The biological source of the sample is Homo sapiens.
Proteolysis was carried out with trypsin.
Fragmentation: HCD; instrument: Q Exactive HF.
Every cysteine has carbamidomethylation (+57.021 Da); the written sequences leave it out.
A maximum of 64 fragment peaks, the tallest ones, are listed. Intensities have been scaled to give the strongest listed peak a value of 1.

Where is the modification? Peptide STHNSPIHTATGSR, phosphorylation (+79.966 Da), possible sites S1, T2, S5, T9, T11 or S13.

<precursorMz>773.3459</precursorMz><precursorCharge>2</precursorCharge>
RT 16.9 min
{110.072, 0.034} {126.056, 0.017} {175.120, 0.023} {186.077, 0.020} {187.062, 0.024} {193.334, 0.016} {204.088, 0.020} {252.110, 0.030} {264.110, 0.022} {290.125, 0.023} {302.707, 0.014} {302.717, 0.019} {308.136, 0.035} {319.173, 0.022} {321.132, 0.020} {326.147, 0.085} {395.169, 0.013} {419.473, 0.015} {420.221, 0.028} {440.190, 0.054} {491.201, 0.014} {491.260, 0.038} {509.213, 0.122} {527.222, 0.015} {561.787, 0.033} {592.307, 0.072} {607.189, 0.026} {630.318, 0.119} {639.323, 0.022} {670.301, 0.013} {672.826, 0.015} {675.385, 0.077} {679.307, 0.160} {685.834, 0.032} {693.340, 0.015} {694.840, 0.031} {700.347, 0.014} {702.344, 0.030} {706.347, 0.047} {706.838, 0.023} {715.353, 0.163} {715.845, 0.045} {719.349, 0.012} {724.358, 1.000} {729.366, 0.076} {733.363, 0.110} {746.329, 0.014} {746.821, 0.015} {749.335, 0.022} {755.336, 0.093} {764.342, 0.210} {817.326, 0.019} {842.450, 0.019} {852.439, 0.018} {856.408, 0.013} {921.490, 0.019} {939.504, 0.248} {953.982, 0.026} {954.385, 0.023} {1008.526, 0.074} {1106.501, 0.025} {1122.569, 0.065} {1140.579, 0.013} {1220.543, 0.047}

The modification resides on S5; written in full, STHNS[Phospho]PIHTATGSR. Evidence: b3+ at 326.147, b4+ at 440.190 and y12++ at 679.307. Fits S5. Does not fit T2. For b3+ at 326.147, b4+ at 440.190 and y12++ at 679.307, S5 gives a match and placement on S1 gives none. For y6+ at 592.307, y7+ at 729.366 and y9+ at 939.504, S5 gives a match and placement on T9 gives none.

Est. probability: 99%
Matched peaks:
immonium H: 110.072
y1+: 175.120
int(HN): 252.110
b3-H2O+: 308.136
y3+: 319.173
b3+: 326.147
y4+: 420.221
b4+: 440.190
y5+: 491.260
b5-H3PO4+: 509.213
y11-H3PO4++: 561.787
y6+: 592.307
b5+: 607.189
y12-H3PO4++: 630.318
y12-H2O++: 670.301
y12++: 679.307
b7-H3PO4+: 719.349
precursor-H3PO4++: 724.358
y7+: 729.366
precursor-H2O++: 764.342
b7+: 817.326
y8+: 842.450
b8-H3PO4+: 856.408
y9-H2O+: 921.490
y9+: 939.504
b8+: 954.385
y10-H3PO4+: 1008.526
y10+: 1106.501
y11-H3PO4+: 1122.569
y11+: 1220.543